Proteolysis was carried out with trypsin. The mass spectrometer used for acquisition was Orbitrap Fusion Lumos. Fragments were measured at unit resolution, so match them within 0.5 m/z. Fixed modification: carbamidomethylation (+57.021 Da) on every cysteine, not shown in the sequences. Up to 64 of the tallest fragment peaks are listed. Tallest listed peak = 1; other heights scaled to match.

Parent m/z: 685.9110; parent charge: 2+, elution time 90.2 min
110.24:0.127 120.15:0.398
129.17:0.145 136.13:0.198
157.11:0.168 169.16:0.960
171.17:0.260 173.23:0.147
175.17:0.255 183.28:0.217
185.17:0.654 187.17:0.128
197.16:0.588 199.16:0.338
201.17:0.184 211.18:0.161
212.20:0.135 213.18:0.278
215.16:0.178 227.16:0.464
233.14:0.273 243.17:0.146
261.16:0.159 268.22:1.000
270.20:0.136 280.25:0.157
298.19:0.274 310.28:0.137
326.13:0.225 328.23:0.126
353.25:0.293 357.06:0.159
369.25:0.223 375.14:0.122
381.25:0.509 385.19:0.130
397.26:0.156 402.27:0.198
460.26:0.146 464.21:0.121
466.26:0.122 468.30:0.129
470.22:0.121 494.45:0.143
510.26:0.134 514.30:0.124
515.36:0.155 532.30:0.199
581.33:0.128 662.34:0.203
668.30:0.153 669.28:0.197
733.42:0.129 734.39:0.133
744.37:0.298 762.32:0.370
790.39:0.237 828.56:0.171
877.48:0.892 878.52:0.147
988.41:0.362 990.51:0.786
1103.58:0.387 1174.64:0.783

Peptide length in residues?
12 residues long.

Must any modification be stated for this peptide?
No, nothing to report.

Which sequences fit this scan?
PVALLSQFLLNR
Confidence: 99%

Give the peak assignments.
m/z 120.15: imm(F)
m/z 157.11: y1-H2O+
m/z 169.16: a2+
m/z 175.17: y1+
m/z 197.16: b2+
m/z 268.22: b3+
m/z 353.25: a4+
m/z 381.25: b4+
m/z 385.19: y3-NH3+
m/z 402.27: y3+
m/z 466.26: a5+
m/z 494.45: b5+
m/z 515.36: y4+
m/z 581.33: b6+
m/z 662.34: y5+
m/z 790.39: y6+
m/z 877.48: y7+
m/z 878.52: y7+ iso1
m/z 990.51: y8+
m/z 1103.58: y9+
m/z 1174.64: y10+

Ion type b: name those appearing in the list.
b2, b3, b4, b5 and b6.

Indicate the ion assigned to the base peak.
m/z 268.22 is identified as b3+, representing the first 3 residues (PVA), charge 1+.

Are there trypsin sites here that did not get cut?
Zero.

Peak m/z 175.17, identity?
At m/z 175.17: y1+, corresponding to the last residue (R), charge 1+.